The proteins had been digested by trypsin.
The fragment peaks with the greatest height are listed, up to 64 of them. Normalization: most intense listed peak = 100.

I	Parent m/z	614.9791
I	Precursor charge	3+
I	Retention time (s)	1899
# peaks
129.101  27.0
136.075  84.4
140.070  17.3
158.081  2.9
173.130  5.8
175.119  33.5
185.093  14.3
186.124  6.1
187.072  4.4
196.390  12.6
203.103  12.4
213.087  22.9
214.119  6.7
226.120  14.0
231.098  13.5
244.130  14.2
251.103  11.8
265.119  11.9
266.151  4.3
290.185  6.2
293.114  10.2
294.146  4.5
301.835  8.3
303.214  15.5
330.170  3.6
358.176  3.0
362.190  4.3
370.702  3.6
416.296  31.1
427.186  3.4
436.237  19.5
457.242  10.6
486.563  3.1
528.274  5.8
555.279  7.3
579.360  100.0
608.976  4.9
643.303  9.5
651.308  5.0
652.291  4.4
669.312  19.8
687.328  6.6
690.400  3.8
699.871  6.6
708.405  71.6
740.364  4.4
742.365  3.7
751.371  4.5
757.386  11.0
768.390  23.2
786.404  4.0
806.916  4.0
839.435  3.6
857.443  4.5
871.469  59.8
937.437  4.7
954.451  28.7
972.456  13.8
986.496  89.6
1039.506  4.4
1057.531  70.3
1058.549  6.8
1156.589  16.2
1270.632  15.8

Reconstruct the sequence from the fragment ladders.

Precursor at m/z 614.9791 and 3+, hence neutral mass 1841.915 Da.

y ions in order from the C-terminus, measured from water plus a proton (19.018):
y1 175.119: +156.101 = R
y2 303.214: +128.095 = K
y3 416.296: +113.082 = L/I
y4 579.360: +163.064 = Y
y5 708.405: +129.045 = E
y6 871.469: +163.064 = Y
y7 986.496: +115.027 = D
y8 1057.531: +71.035 = A
y9 1156.589: +99.058 = V
y10 1270.632: +114.043 = N
How far from the last y ion to MH+? 572.29 = a gap (residues unknown)

Series: b; read from: N-terminus; start: a proton (1.007):
b2 231.098: +230.091 = a gap (could be E + T, or M + V, in either order)
b3 330.170: +99.072 = V
b 687.328: +357.158 = a gap (residues unknown)
b 786.404: +99.076 = V
b 857.443: +71.039 = A
b 972.456: +115.013 = D

Given the precursor mass, the b ion at 330.170 and the y ion at 1270.632 break bonds that are 243.13 apart: a gap (could be D + K, or R + S, in either order)

Reading, N- to C-terminus: [230.091]V[243.13]NVADYEYLKR (unresolved stretches are given as masses). L is written for L/I.

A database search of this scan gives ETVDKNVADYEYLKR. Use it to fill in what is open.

The gap of 230.091 is ET, calculated 230.090.
The gap of 243.13 is DK, calculated 243.122.
The peptide's calculated mass is 1841.916 Da.

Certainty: 99%
Peak annotations: y4 = 579.360; y7 = 986.496; Y immonium = 136.075; y5 = 708.405; y8 = 1057.531; y6 = 871.469; y1 = 175.119; y3 = 416.296; b9-18 = 954.451; b7-18 = 768.390; b2-18 = 213.087; b6-18 = 669.312; y6^2+ = 436.237; y9 = 1156.589; y10 = 1270.632; y2 = 303.214; int. DK = 244.130; b9 = 972.456; b2 = 231.098; a2 = 203.103; int. YE-28 = 265.119; y12^2+ = 757.386; int. VDKN = 457.242; int. YE = 293.114; b5-18 = 555.279; int. NV = 214.119; y11^2+ = 699.871; b6 = 687.328; y4^2+ = 290.185; int. NV-28 = 186.124; parent-18^3+ = 608.976; b8 = 857.443; y8-18 = 1039.506; int. AD = 187.072; y13^2+ = 806.916; b7 = 786.404; y5-18 = 690.400; b8-18 = 839.435; b3 = 330.170; b4-18 = 427.186